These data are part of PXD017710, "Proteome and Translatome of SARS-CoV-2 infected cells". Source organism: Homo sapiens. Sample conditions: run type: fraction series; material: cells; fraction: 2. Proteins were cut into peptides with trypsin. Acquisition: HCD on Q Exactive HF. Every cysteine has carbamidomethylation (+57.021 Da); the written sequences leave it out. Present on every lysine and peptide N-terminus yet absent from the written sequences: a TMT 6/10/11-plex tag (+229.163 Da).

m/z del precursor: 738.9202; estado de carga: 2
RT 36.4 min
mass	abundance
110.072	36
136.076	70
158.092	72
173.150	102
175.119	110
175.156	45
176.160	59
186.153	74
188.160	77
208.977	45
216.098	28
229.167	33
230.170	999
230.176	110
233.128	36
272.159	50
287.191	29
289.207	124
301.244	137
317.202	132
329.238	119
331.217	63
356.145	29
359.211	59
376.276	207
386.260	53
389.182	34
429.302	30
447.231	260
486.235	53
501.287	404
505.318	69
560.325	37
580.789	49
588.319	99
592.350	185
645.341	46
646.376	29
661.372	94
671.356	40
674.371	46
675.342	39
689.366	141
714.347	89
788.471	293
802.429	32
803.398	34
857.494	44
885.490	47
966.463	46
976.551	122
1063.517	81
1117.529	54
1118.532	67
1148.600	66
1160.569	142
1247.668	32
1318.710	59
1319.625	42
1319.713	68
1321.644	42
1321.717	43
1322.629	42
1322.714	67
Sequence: VGDSTPVSEK (confidence 99%)
Modifications: only the fixed ones; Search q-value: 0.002; Protein match: Golgi reassembly-stacking protein 2 (GORASP2, Q9H8Y8); Taxon: Homo sapiens; Observed mass: 1475.826 Da
Interpreted peaks: 376.276 = y1 +K, 505.318 = y2 +E, 592.350 = y3 +S, 788.471 = y5 +PV, 976.551 = y7 +ST, 1148.600 = y9 +GD, 329.238 = b1 +V, 386.260 = b2 +G, 501.287 = b3 +D, 588.319 = b4 +S, 689.366 = b5 +T, 885.490 = b7 +PV, 671.356 = b5-H2O, 301.244 = a1, 560.325 = a4, 661.372 = a5, 857.494 = a7, 230.170 = intact tag